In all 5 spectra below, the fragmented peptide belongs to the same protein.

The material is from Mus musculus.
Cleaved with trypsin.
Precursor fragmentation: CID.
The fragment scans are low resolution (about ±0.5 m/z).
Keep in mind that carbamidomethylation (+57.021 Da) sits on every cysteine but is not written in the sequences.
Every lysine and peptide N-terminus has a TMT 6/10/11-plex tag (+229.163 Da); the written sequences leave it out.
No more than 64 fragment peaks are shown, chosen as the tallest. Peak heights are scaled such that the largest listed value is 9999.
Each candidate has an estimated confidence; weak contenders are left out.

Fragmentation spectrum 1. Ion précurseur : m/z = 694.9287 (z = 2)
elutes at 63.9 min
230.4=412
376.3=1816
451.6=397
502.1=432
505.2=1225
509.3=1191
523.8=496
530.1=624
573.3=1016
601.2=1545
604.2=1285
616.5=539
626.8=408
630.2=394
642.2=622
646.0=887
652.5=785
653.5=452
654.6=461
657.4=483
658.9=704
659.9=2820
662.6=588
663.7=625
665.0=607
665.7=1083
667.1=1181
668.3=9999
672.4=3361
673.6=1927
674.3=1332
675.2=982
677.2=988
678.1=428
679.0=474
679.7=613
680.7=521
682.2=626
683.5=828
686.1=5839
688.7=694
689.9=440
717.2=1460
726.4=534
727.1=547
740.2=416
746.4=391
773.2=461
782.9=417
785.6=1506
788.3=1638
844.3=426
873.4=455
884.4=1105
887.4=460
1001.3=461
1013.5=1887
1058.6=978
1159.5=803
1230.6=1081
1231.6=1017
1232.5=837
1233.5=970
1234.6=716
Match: TGNVALVEK (prob. 0.99)
Fragment matches: [(376.3, "y1"), (502.1, "b3"), (505.2, "y2"), (573.3, "a4"), (601.2, "b4"), (604.2, "y3"), (672.4, "b5"), (673.6, "b5 M+1"), (686.1, "parent-H2O^2"), (717.2, "y4"), (785.6, "b6"), (788.3, "y5"), (884.4, "b7"), (887.4, "y6"), (1013.5, "b8"), (1058.6, "y8")]

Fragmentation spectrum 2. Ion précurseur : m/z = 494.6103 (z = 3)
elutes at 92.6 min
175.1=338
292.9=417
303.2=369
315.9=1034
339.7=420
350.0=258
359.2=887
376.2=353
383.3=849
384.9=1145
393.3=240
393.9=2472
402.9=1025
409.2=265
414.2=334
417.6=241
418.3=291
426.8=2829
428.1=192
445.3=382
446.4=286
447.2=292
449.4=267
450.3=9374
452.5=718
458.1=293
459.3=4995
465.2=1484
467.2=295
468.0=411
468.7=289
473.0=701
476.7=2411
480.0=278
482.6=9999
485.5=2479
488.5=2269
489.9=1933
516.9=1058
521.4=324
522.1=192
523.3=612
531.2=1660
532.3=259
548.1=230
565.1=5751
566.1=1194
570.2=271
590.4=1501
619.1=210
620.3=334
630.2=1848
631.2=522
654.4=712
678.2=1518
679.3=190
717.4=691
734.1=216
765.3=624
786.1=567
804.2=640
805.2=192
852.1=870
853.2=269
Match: TSIVSSLDFQR (prob. 0.99)
Fragment matches: [(175.1, "y1"), (315.9, "b4^2"), (339.7, "y5^2"), (359.2, "b5^2"), (383.3, "y6^2"), (393.9, "b6-H2O^2"), (402.9, "b6^2"), (426.8, "y7^2"), (450.3, "y3 or b7-H2O^2"), (459.3, "b7^2"), (476.7, "y8^2"), (488.5, "parent-H2O^3"), (516.9, "b8^2"), (531.2, "b3"), (532.3, "b3 M+1"), (565.1, "y4"), (566.1, "y4 M+1"), (590.4, "b9^2"), (630.2, "b4"), (631.2, "b4 M+1"), (678.2, "y5"), (679.3, "y5 M+1"), (717.4, "b5"), (765.3, "y6"), (852.1, "y7"), (853.2, "y7 M+1")]

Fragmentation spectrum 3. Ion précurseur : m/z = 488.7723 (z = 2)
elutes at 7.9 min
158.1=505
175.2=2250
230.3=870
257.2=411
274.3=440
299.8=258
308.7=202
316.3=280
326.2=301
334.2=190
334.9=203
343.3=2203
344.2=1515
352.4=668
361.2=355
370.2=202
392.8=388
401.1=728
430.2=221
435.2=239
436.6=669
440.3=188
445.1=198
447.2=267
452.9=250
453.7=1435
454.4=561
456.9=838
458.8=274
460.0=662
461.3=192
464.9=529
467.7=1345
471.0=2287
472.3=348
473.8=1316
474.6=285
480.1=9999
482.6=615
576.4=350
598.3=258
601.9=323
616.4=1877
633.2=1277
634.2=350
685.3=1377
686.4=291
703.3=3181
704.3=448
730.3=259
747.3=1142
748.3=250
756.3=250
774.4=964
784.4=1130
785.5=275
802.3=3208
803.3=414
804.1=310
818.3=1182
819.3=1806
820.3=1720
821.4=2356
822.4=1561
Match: NGSQSVR (prob. 0.95)
Fragment matches: [(158.1, "y1-NH3"), (175.2, "y1"), (257.2, "y2-NH3"), (274.3, "y2"), (316.3, "a1"), (361.2, "y3"), (401.1, "b2"), (472.3, "y4-NH3"), (480.1, "parent-H2O^2"), (576.4, "y5"), (598.3, "b4-H2O"), (616.4, "b4"), (633.2, "y6"), (634.2, "y6 M+1"), (685.3, "b5-H2O"), (703.3, "b5"), (704.3, "b5 M+1"), (774.4, "a6"), (784.4, "b6-H2O"), (785.5, "b6-H2O M+1"), (802.3, "b6"), (803.3, "b6 M+1")]

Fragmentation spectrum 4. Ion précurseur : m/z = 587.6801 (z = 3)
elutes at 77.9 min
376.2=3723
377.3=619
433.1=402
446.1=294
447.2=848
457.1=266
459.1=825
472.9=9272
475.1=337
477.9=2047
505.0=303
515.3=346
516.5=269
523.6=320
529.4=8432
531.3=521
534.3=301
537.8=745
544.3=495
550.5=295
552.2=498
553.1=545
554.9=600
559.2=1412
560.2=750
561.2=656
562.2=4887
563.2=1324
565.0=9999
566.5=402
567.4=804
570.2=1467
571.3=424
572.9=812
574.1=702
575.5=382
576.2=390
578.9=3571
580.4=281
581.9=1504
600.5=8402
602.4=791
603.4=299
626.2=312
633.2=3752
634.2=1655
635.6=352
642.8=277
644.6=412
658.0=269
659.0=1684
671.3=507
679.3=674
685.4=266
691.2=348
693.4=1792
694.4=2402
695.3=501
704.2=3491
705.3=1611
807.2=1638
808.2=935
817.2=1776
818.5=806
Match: GYFPIHLAAWK (prob. 0.99)
Fragment matches: [(376.2, "y1"), (377.3, "y1 M+1"), (472.9, "b6^2"), (477.9, "y6^2"), (529.4, "b7^2"), (562.2, "y2"), (563.2, "y2 M+1"), (565.0, "b8^2"), (581.9, "parent-H2O^3"), (600.5, "b9^2"), (633.2, "y3"), (634.2, "y3 M+1"), (693.4, "b10^2"), (704.2, "y4"), (705.3, "y4 M+1"), (807.2, "b5"), (808.2, "b5 M+1"), (817.2, "y5")]

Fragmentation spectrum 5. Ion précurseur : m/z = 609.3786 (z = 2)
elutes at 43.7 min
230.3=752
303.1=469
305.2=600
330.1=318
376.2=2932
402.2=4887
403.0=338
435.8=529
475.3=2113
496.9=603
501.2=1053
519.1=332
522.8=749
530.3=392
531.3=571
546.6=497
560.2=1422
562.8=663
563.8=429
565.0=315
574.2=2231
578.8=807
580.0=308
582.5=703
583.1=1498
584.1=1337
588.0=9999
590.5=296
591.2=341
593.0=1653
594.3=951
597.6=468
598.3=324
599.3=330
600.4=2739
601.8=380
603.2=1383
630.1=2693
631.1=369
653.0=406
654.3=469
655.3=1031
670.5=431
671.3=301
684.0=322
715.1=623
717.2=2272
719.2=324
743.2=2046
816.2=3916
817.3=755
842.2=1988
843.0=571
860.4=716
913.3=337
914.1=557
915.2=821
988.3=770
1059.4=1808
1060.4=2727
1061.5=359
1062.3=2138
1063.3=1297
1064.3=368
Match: GDVEIVK (prob. 0.95)
Fragment matches: [(376.2, "y1"), (402.2, "b2"), (403.0, "b2 M+1"), (475.3, "y2"), (501.2, "b3"), (588.0, "y3"), (600.4, "parent-H2O^2"), (630.1, "b4"), (631.1, "b4 M+1"), (717.2, "y4"), (743.2, "b5"), (816.2, "y5"), (817.3, "y5 M+1"), (842.2, "b6"), (843.0, "b6 M+1"), (913.3, "y6-H2O")]

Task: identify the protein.
Ankyrin repeat and sterile alpha motif domain-containing protein 1B (Anks1b, Q8BIZ1).

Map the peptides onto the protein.
TGNVALVEK (13-21), GYFPIHLAAWK (92-102), GDVEIVK (103-109), NGSQSVR (371-377), TSIVSSLDFQR (530-540).

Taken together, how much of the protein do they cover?
The coverage comes to 45 of 1259 residues, or 4%.